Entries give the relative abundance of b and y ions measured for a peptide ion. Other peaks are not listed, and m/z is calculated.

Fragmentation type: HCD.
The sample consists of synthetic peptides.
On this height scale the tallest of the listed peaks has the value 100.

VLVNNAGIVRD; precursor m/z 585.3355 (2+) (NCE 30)
134.045 ... 11 y1
213.160 ... 100 b2
290.146 ... 14 y2
312.228 ... 10 b3
389.214 ... 16 y3
426.271 ... 6 b4
429.725 ... 3 y8++
479.259 ... 6 y9++
502.298 ... 5 y4
535.801 ... 6 y10++
559.320 ... 58 y5
611.351 ... 4 b6
630.357 ... 35 y6
744.400 ... 38 y7
858.443 ... 95 y8
957.511 ... 86 y9
1070.595 ... 6 y10

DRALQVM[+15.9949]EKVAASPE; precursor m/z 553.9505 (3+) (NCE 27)
148.060 ... 10 y1
245.113 ... 100 y2
272.135 ... 1 b2
332.145 ... 8 y3
343.172 ... 1 b3
415.716 ... 1 y8++
456.257 ... 6 b4
480.234 ... 2 b8++
544.282 ... 2 b9++
584.315 ... 13 b5
593.816 ... 5 b10++
629.335 ... 6 b11++
659.340 ... 3 y12++
664.853 ... 9 b12++
683.383 ... 14 b6
708.369 ... 32 b13++
756.896 ... 2 b14++
830.419 ... 9 b7
959.461 ... 7 b8
977.461 ... 3 y9

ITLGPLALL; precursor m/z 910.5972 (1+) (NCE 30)
215.139 ... 22 b2
316.223 ... 12 y3
328.223 ... 21 b3
385.245 ... 35 b4
482.297 ... 40 b5
526.360 ... 65 y5
583.381 ... 44 y6
595.381 ... 28 b6
666.419 ... 100 b7
696.465 ... 16 y7
779.503 ... 26 b8

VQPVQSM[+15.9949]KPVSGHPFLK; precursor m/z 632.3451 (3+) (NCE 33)
147.113 ... 11 y1
228.134 ... 78 b2
260.197 ... 9 y2
325.187 ... 22 b3
393.219 ... 1 y7++
407.265 ... 3 y3
491.279 ... 5 y9++
504.318 ... 46 y4
555.327 ... 3 y10++
599.318 ... 1 b11++
641.377 ... 3 y5
672.361 ... 10 y12++
698.398 ... 5 y6
736.390 ... 20 y13++
785.430 ... 14 y7
785.924 ... 7 y14++
834.451 ... 100 y15++
884.499 ... 4 y8
981.552 ... 41 y9
1109.647 ... 5 y10
1343.714 ... 4 y12

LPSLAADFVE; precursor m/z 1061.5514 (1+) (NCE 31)
211.144 ... 23 b2
298.176 ... 95 b3
411.260 ... 32 b4
482.297 ... 63 b5
553.334 ... 19 b6
668.361 ... 100 b7
815.430 ... 19 b8

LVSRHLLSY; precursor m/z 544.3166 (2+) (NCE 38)
182.081 ... 32 y1
213.160 ... 7 b2
269.113 ... 34 y2
297.180 ... 23 b5++
353.722 ... 29 b6++
382.197 ... 1 y3
410.264 ... 6 b7++
453.780 ... 5 b8++
456.293 ... 24 b4
487.775 ... 1 y8++
593.352 ... 100 b5
632.340 ... 2 y5
706.436 ... 54 b6
788.441 ... 2 y6
819.520 ... 16 b7
875.473 ... 47 y7
906.552 ... 2 b8
974.542 ... 15 y8

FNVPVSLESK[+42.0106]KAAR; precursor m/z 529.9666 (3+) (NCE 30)
175.119 ... 1 y1
246.156 ... 1 y2
262.119 ... 43 b2
317.193 ... 1 y3
361.187 ... 5 b3
416.238 ... 1 y7++
445.288 ... 2 y4
472.780 ... 2 y8++
516.296 ... 16 y9++
565.830 ... 13 y10++
614.356 ... 100 y11++
663.891 ... 15 y12++
702.426 ... 5 y6
720.912 ... 3 y13++
831.468 ... 5 y7
944.552 ... 3 y8
1031.584 ... 10 y9
1130.653 ... 1 y10

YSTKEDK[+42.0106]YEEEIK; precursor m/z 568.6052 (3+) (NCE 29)
147.113 ... 14 y1
251.103 ... 14 b2
260.197 ... 18 y2
389.239 ... 4 y3
405.698 ... 3 y6++
447.714 ... 4 b7++
518.282 ... 14 y4
647.325 ... 29 y5
658.288 ... 1 b10++
676.833 ... 17 y10++
724.315 ... 7 b6
727.357 ... 53 y11++
770.872 ... 100 y12++
810.388 ... 25 y6
894.420 ... 14 b7
980.494 ... 6 y7
1057.484 ... 2 b8
1095.521 ... 7 y8
1224.563 ... 12 y9

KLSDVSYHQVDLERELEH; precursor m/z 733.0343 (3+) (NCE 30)
156.077 ... 100 y1
242.186 ... 12 b2
285.119 ... 6 y2
444.245 ... 6 b4
463.241 ... 6 y7++
465.738 ... 3 b8++
529.767 ... 12 b9++
579.301 ... 3 b10++
634.318 ... 6 y10++
683.347 ... 3 y5
702.847 ... 12 y11++
784.379 ... 6 y12++
793.409 ... 6 b7
812.390 ... 3 y6
827.895 ... 12 y13++
877.429 ... 6 y14++
925.474 ... 12 y7
930.468 ... 9 b8
934.942 ... 6 y15++
956.992 ... 6 b16++
978.458 ... 45 y16++
1021.513 ... 24 b17++
1035.000 ... 27 y17++
1040.501 ... 12 y8
1139.569 ... 12 y9
1267.628 ... 6 y10

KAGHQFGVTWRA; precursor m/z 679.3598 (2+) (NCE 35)
200.139 ... 5 b2
246.156 ... 7 y2
257.161 ... 6 b3
394.220 ... 32 b4
432.235 ... 15 y3
522.278 ... 13 b5
533.283 ... 26 y4
551.283 ... 23 y9++
579.794 ... 18 y10++
615.312 ... 16 y11++
632.352 ... 10 y5
634.836 ... 6 b11++
669.347 ... 7 b6
689.373 ... 61 y6
726.368 ... 3 b7
825.437 ... 6 b8
836.441 ... 100 y7
926.484 ... 4 b9
964.500 ... 92 y8
1101.559 ... 10 y9
1112.564 ... 1 b10
1158.580 ... 21 y10
1229.617 ... 18 y11